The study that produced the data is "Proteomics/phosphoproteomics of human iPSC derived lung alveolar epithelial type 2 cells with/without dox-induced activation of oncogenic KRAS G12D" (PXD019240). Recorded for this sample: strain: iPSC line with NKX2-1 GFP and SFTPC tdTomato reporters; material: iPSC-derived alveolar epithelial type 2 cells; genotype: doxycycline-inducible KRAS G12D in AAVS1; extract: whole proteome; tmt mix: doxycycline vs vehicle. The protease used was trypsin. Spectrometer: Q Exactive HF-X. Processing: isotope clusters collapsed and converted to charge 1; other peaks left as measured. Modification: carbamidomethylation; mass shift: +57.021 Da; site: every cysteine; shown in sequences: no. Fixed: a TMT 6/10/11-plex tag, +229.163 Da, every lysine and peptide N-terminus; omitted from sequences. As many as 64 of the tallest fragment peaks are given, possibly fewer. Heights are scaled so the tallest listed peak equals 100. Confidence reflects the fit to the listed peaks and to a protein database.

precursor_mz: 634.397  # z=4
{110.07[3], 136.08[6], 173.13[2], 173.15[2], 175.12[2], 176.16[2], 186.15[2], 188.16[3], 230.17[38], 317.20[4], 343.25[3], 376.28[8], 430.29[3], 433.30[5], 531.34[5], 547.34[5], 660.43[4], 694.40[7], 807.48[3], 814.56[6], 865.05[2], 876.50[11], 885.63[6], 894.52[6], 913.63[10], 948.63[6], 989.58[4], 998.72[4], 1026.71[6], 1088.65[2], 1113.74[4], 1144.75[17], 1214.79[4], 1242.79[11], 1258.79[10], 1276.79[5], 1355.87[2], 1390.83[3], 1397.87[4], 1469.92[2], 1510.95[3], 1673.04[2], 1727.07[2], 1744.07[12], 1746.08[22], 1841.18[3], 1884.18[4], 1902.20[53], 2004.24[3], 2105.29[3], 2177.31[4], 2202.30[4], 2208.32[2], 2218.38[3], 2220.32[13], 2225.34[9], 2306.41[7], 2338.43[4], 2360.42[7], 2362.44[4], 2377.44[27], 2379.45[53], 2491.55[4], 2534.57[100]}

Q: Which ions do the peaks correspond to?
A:
376.28,y1 +K
948.63,y4 +TNK
1144.75,y6 +PV
1258.79,y7 +N
1841.18,y12
2004.24,y13 +Y
2105.29,y14 +T
2218.38,y15 +L
317.20,b1 +S
430.29,b2 +L
531.34,b3 +T
694.40,b4 +Y
807.48,b5 +L
894.52,b6 +S
1276.79,b9 +ILR
1390.83,b10 +N
1397.87,y8-NH3
1510.95,y9-NH3
876.50,b6-H2O
989.58,b7-H2O
2534.57,prec
136.08,imm(Y)
230.17,whole tag

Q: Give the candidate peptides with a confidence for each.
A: SLTYLSILRNPVTNKK (confidence 99%)

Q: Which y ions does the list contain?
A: y1, y4, y6, y7, y12, y13, y14 and y15.

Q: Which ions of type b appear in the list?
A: b1, b2, b3, b4, b5, b6, b9 and b10.

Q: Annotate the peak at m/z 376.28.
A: The ion y1 accounts for m/z 376.28: the last residue (K), charge 1+.